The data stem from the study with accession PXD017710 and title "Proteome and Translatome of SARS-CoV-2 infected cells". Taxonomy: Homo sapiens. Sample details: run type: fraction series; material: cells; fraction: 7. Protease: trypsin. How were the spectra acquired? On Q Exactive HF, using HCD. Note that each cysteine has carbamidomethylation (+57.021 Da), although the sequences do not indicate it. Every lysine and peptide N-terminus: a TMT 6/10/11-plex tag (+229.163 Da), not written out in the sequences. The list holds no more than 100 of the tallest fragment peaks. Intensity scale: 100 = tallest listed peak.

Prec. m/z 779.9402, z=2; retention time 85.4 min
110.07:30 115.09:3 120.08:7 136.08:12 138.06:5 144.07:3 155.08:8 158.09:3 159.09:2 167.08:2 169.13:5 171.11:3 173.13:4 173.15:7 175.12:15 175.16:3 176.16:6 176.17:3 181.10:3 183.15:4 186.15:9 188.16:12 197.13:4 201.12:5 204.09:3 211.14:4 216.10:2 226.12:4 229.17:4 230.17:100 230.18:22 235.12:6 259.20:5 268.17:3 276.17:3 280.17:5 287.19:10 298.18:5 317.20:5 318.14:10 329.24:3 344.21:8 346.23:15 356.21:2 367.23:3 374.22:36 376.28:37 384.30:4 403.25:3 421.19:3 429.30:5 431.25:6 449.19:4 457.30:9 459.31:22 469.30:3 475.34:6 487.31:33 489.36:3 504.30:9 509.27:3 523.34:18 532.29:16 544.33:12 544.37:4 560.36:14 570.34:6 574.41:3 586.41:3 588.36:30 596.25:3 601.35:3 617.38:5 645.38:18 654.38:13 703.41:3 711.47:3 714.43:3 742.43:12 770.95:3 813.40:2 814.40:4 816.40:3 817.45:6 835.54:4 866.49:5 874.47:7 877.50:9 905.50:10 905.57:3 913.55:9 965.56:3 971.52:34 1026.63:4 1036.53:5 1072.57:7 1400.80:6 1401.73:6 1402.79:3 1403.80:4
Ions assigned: y1 = 376.28 | y2 = 523.34 | y3 = 654.38 | y4 = 817.45 | y5 = 874.47 | y6 = 971.52 | y7 = 1072.57 | b1 = 287.19 | b2 = 374.22 | b3 = 487.31 | b4 = 588.36 | b6 = 742.43 | b7 = 905.50 | b8 = 1036.53 | b2-18 = 356.21 | b3-18 = 469.30 | b4-18 = 570.34 | a1 = 259.20 | a2 = 346.23 | a3 = 459.31 | a4 = 560.36 | a6 = 714.43 | a7 = 877.50 | int. PGY = 318.14 | int. PGYM = 449.19 | int. PGYMF = 596.25 | imm F = 120.08 | imm Y = 136.08 | cleaved tag = 230.17
Matches: {"GSLTPGYMFK": "99%"}
Molecular formula: C67[13C]8H117N13[15N]2O18S; Calculated monoisotopic mass: 1557.8631 Da; Bonds covered: 9 of 9; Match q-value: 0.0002; Taxon: Homo sapiens; Measured neutral mass: 1557.866 Da; Order not fixed by the main ion series: none